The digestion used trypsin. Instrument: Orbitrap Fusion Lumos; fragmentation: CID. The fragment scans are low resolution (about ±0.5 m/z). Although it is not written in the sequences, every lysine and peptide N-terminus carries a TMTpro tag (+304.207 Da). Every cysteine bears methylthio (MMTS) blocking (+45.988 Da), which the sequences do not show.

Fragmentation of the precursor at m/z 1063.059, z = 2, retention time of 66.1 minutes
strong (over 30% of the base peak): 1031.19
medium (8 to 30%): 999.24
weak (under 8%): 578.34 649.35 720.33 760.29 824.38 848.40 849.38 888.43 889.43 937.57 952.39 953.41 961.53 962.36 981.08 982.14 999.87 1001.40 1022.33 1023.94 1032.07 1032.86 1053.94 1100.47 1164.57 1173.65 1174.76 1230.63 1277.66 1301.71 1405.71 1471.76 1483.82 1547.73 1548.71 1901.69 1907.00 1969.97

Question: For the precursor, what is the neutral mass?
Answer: 2124.103 Da, calculated as (m/z − 1.00728) × 2.

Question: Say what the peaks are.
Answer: y7+ at 824.38, y9+ +GA at 952.39, y11+ +VI at 1164.57, y15+ at 1547.73, b3+ +TGD at 578.34, b4+ +A at 649.35, b5+ +A at 720.33, b6+ +Q at 848.40, b7+ +I at 961.53, b9+ +VI at 1173.65, b10+ +G at 1230.63, b11+ +A at 1301.71, b13+ +GI at 1471.76, b6+ isotope at 849.38, y9+ isotope at 953.41, b7+ isotope at 962.36, b9+ isotope at 1174.76, y15+ isotope at 1548.71

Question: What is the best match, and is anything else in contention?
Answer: TGDAAQIVIGAGINM[+15.9949]AM[+15.9949]R [high]

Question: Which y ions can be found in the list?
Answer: y7, y9, y11 and y15.

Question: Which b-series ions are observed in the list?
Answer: b3, b4, b5, b6, b7, b9, b10, b11 and b13.

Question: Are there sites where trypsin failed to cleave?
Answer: Zero missed sites.

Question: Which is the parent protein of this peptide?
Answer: Bifunctional ligase/repressor BirA (birA, P06709, Escherichia coli), residues 195 to 212.